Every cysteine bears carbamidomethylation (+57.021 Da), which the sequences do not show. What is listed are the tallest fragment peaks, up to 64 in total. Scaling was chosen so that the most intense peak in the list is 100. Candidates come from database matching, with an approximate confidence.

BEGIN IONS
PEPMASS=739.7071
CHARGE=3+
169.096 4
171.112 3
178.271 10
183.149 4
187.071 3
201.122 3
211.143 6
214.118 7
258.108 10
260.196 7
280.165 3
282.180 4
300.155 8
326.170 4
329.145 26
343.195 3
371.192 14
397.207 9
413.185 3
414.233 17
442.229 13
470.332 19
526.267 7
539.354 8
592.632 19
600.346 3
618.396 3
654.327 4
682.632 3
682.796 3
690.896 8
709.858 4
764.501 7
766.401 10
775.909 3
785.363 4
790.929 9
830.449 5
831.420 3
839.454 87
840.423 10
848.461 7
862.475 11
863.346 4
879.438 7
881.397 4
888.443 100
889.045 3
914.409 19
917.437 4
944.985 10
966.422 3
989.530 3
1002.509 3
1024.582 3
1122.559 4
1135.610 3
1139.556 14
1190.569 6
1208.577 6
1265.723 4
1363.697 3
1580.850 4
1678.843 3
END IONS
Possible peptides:
#1 AAADLPPSMIQMEPKS[Phospho]PILK, probability 99%
Modified residues: phosphorylation on S16
Formula: C95H162N23O31PS2
Matched intensity: 73%
Cleavages seen: 8 of 19
Observed mass: 2216.099 Da
Residues the ladder does not order: P6-M9, I10-Q11, M12-E13, P14-S16, P17-I18, L19-K20
Peak identities: {"int(LP-CO)": 183.149, "int(AD)": 187.071, "int(LP)": 211.143, "b3": 214.118, "int(AAD)": 258.108, "y2": 260.196, "int(ADL)": 300.155, "int(DLP)": 326.170, "b4": 329.145, "int(AADL)": 371.192, "int(ADLP)": 397.207, "int(PPSM)": 413.185, "a5": 414.233, "b5": 442.229, "y4": 470.332, "int(PPSMI)": 526.267, "y5-H3PO4": 539.354, "int(PPSMIQ)": 654.327, "y7-H3PO4": 764.501, "y14-H3PO4++": 790.929, "y15-H3PO4++": 839.454, "y7": 862.475, "y15-H2O++": 879.438, "y15++": 888.443, "b17-NH3++": 914.409, "y16++": 944.985, "y9-H3PO4": 1024.582, "y9": 1122.559, "b12-H2O": 1208.577, "y11-H3PO4": 1265.723, "y11": 1363.697, "y14-H3PO4": 1580.850}

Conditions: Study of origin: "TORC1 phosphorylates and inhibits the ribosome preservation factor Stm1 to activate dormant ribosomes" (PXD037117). The study's record names Saccharomyces cerevisiae and Homo sapiens. Conditions of this sample: extract: phosphopeptides (Fe(III)-IMAC enrichment). Mass spectrometer: Orbitrap Fusion Lumos.